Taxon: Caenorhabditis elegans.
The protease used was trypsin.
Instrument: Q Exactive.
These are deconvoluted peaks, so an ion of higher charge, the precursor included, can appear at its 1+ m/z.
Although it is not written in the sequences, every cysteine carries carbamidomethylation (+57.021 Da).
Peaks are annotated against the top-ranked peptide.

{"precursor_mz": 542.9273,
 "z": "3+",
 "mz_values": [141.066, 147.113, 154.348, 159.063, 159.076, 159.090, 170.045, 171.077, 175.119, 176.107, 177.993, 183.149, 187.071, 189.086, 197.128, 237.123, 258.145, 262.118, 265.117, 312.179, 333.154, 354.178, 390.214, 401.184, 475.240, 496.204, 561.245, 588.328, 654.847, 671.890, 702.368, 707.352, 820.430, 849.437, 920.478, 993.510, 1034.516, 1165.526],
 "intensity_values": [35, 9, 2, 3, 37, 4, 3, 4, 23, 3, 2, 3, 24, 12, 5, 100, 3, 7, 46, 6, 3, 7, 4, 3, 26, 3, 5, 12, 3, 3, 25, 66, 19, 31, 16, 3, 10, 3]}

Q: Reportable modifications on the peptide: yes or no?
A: Modifications to report: none.

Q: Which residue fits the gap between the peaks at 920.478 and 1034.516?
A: Peak-to-peak difference 114.038; matches asparagine (N), residue mass 114.043.

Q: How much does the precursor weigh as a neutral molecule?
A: 1625.760 Da, calculated as (m/z − 1.00728) × 3.

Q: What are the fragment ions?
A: 175.119 = y1; 312.179 = y2; 475.240 = y3; 588.328 = y4; 702.368 = y5; 849.437 = y6; 920.478 = y7; 1034.516 = y8; 187.071 = b2; 159.076 = a2; 333.154 = internal-FNA

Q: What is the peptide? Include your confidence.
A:
- GETGTFNAFNIYHR (99%)

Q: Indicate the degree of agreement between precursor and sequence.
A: +0.9 ppm, based on a calculated m/z of 542.9268.

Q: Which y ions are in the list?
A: y1, y2, y3, y4, y5, y6, y7 and y8.

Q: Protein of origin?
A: Calponin-homology (CH) domain-containing protein (fln-1, U4PBJ9), residues 1867 to 1880.